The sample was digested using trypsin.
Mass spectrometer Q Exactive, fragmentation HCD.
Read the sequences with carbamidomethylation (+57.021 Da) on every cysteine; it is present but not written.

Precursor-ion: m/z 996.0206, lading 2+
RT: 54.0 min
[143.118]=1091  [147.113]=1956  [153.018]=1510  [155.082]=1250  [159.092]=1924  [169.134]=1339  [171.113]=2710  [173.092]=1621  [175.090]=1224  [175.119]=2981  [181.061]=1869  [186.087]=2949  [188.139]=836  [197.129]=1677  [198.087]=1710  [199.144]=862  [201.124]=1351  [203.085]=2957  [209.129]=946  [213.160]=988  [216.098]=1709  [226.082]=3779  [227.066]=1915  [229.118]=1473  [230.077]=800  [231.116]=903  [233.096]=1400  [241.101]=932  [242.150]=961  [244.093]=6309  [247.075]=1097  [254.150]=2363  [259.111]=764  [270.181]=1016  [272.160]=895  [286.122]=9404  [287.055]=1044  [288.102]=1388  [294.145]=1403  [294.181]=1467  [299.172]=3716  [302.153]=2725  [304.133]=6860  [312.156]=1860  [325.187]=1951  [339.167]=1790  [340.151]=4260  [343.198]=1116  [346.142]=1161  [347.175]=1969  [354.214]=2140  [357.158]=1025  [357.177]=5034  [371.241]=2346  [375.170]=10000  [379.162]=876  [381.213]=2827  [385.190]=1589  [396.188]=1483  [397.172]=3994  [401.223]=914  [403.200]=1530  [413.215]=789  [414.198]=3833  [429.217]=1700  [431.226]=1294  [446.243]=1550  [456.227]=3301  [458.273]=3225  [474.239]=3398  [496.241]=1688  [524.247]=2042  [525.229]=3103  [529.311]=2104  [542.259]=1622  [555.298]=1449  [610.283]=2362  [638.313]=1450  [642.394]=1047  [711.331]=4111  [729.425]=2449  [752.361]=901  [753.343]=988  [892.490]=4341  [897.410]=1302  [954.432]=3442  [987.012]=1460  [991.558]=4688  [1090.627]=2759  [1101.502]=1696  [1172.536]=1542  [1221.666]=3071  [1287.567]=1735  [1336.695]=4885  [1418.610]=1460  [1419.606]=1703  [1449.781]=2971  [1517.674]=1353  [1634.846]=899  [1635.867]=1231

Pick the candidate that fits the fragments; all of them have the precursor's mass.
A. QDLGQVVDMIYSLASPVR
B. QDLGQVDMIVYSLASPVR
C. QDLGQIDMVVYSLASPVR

C

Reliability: 0.99
Ion assignments:
175.119 → y1+
216.098 → a2+
226.082 → b2-H2O+
227.066 → b2-NH3+
244.093 → b2+
254.150 → int SLA-H2O
272.160 → int SLA
299.172 → int LGQ
339.167 → b3-H2O+
340.151 → b3-NH3+
346.142 → int DMV
354.214 → y3-NH3+
357.177 → b3+
371.241 → y3+
396.188 → b4-H2O+
397.172 → b4-NH3+
414.198 → b4+
458.273 → y4+
524.247 → b5-H2O+
525.229 → b5-NH3+
529.311 → y5+
542.259 → b5+
638.313 → b6-NH3+
642.394 → y6+
729.425 → y7+
752.361 → b7-H2O+
753.343 → b7-NH3+
892.490 → y8+
987.012 → prec-H2O++
991.558 → y9+
1090.627 → y10+
1221.666 → y11+
1336.695 → y12+
1449.781 → y13+
1634.846 → y15+
Looks chimeric with: ATMAVVMDAFGWTNDSFK (2+, m/z 995.96): y1+ 147.113, b2+ 173.092, y2+ 294.181, b3+ 304.133, b4+ 375.170, y3+ 381.213, b5+ 474.239, y4+ 496.241, y5+ 610.283, y6+ 711.331, y7+ 897.410, y8+ 954.432, y9+ 1101.502, y10+ 1172.536, y11+ 1287.567, y12+ 1418.610, y13+ 1517.674